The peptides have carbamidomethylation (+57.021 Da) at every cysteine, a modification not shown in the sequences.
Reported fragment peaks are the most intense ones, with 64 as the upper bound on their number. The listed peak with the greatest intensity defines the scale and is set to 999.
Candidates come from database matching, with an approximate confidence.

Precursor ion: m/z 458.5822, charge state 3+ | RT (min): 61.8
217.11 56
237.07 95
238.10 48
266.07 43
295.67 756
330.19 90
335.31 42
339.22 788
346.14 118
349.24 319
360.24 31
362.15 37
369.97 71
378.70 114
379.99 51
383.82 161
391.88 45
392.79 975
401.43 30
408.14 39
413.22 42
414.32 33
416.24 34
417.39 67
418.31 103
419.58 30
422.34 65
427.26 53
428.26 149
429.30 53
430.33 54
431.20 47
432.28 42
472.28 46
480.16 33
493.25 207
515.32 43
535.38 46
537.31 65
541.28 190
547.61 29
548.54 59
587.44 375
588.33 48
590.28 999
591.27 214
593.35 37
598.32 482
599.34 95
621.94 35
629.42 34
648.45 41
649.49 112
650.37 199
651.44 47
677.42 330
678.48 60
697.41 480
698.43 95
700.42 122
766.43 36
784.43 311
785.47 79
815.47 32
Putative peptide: RGDVLGVSPFGNR - almost certain
Modifications: none | Chemical formula: C59H96N20O18 | Theoretical neutral mass: 1372.7211 Da | Mass error: +2.6 ppm | Matched intensity: 73% | Backbone bonds with an ion: 7 of 12 | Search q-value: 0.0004 | Protein match: 5'-nucleotidase (ushA, Q5ZZQ6) | Protein positions: 536-548 | Taxon: Mesomycoplasma hyopneumoniae | Precursor neutral mass: 1372.725 Da
What each peak is: 346.14 = y3; 493.25 = y4; 590.28 = y5; 295.67 = y5^2; 677.42 = y6; 339.22 = y6^2; 417.39 = y8^2; 428.26 = b4; 541.28 = b5; 598.32 = b6; 697.41 = b7; 349.24 = b7^2; 784.43 = b8; 392.79 = b8^2; 330.19 = y6-18^2; 766.43 = b8-18; 383.82 = b8-18^2; 429.30 = b4 isotope; 591.27 = y5 isotope; 599.34 = b6 isotope; 678.48 = y6 isotope; 698.43 = b7 isotope; 785.47 = b8 isotope

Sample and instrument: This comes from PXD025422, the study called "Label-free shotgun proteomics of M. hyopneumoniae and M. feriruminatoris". Organisms in this study: Mesomycoplasma hyopneumoniae 232 and Mycoplasma feriruminatoris. Sample conditions: strain: 232; material: cells; medium: Hayflick medium without glucose with 0.5% sodium pyruvate; time: 48 h growth. Digestion enzyme: trypsin. Fragmentation by CID; spectra measured on LTQ Orbitrap Velos. Fragment masses are of low resolution, good to about 0.5 m/z.